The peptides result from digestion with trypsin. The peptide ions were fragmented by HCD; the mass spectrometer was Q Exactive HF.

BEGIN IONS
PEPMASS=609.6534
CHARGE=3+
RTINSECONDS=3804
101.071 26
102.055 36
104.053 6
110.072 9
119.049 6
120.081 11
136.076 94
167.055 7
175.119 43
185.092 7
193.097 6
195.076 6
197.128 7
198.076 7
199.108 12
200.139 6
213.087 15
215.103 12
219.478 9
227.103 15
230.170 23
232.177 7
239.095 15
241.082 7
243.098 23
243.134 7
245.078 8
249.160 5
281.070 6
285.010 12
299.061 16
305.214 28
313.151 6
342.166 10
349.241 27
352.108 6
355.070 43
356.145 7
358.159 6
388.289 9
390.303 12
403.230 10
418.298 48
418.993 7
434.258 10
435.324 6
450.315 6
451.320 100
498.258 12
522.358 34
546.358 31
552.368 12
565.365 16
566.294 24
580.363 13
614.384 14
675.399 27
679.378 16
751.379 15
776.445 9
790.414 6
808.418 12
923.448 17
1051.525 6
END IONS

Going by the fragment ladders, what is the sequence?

The precursor ion at m/z 609.6534 carries charge 3+, so its neutral mass is 1825.938 Da.

y ions in order from the C-terminus, measured from water plus a proton (19.018):
y1 175.119: +156.101 = R
y3 403.230: +228.111 = a gap that may be D + L/I, or E + V, or M + P (this step gives no order)
y4 566.294: +163.064 = Y
y5 679.378: +113.084 = L/I
y6 808.418: +129.040 = E
y7 923.448: +115.030 = D
Interval from the last y ion to the full peptide (MH+): 903.50 = an unresolved gap

b ions read from the N-terminal end; the starting point is a proton (1.007):
b1 418.298: +417.291 = L/I with the terminal +304.21
b2 546.358: +128.060 = Q
b3 675.399: +129.041 = E
b4 776.445: +101.046 = T

b 776.445 plus y 923.448 differs from the neutral mass plus two protons by 128.06 = Q

From these steps alone: [+304.2071]-LQETQDELY[228.111 Da]R. Mass does not tell L from I, so L stands for either.

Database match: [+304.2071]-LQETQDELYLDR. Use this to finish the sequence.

LD accounts for the 228.111 gap (calc. 228.111).
Total: 1825.938 Da calculated, 1825.938 Da from the precursor.

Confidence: 0.99
Annotation: 101.071 (Imm-Q) | 102.055 (Imm-E) | 136.076 (Imm-Y) | 175.119 (y1) | 305.214 (tag ion) | 358.159 (int DEL) | 390.303 (a1) | 403.230 (y3) | 418.298 (b1) | 546.358 (b2) | 566.294 (y4) | 675.399 (b3) | 679.378 (y5) | 776.445 (b4) | 790.414 (y6-18) | 808.418 (y6) | 923.448 (y7)